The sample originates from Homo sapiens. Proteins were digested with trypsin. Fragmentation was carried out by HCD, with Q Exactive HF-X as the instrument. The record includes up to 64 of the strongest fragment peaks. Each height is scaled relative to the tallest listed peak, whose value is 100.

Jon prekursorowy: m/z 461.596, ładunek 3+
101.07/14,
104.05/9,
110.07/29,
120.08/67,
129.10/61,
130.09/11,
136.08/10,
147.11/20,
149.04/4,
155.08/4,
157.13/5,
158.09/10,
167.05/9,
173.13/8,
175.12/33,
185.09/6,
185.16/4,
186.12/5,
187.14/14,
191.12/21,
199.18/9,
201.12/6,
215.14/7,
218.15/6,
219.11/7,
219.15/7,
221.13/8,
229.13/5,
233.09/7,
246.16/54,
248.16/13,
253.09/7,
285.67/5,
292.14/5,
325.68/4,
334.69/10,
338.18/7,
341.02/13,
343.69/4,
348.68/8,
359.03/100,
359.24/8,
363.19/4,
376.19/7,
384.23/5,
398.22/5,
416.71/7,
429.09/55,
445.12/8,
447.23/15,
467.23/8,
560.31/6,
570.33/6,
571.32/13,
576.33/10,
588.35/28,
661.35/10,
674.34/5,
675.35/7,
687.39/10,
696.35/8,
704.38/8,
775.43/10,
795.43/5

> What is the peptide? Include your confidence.
  TKDHTLVQTIAR (firm, 98%)

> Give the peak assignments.
y2 (246.16), y1 (175.12), imm(H) (110.07), y5 (588.35), imm(Q) (101.07), y5-NH3 (571.32), y1-NH3 (158.09), y3 (359.24), b6^2+ (348.68), b10-H2O^2+ (560.31), y5-H2O (570.33), y5-H2O^2+ (285.67), b7 (795.43), b7^2+ (398.22), b5^2+ (292.14), y2-NH3 (229.13)

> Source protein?
Ribosomal RNA processing protein 1 homolog B (RRP1B, Q14684), residues 203 to 214.

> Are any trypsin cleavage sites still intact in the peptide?
1 missed, following K2.